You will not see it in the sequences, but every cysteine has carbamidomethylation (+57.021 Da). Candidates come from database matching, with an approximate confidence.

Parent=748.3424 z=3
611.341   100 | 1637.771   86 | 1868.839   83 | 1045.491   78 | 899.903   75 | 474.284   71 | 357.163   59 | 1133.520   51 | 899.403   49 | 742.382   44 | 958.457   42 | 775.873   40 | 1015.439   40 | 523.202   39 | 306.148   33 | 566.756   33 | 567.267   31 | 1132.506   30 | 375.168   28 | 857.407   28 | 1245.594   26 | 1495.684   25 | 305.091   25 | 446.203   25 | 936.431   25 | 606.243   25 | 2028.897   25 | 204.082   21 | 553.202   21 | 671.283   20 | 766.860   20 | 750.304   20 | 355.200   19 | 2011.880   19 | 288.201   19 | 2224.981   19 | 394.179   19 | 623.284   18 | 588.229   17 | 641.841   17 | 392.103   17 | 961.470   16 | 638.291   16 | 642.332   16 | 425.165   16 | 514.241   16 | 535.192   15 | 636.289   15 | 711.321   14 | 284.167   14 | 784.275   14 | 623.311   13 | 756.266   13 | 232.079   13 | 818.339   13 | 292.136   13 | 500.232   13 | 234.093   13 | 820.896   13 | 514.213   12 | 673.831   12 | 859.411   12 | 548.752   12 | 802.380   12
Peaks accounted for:
288.201: y2
474.284: y3
611.341: y4
742.382: y5
857.407: y6
958.457: y7
1045.491: y8
1132.506: y9
566.756: y9^2
1245.594: y10
623.311: y10^2
673.831: y11^2
775.873: y13^2
1637.771: y14
899.403: y15^2
1868.839: y16
2028.897: y17
375.168: b3
446.203: b4
606.243: b5
750.304: b7
514.241: y8-H2O^2
766.860: y13-H2O^2
2011.880: y17-NH3
357.163: b3-H2O
588.229: b5-H2O
305.091: int(CSG)
392.103: int(CAC)
899.903: y15^2 13C
Peptide call: LTCACSGFTLSSTN(+0.98)MHWIR 0.99
Modifications: deamidation on N14; Monoisotopic mass: 2241.9969 Da; Precursor mass error: +3.8 ppm; Explained intensity: 63%; Bond coverage: 16 of 18; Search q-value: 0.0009; Stretches of unproven order: L1-T2, I18-R19

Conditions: Enzymatic digestion was performed using trypsin. Data acquired on timsTOF Pro.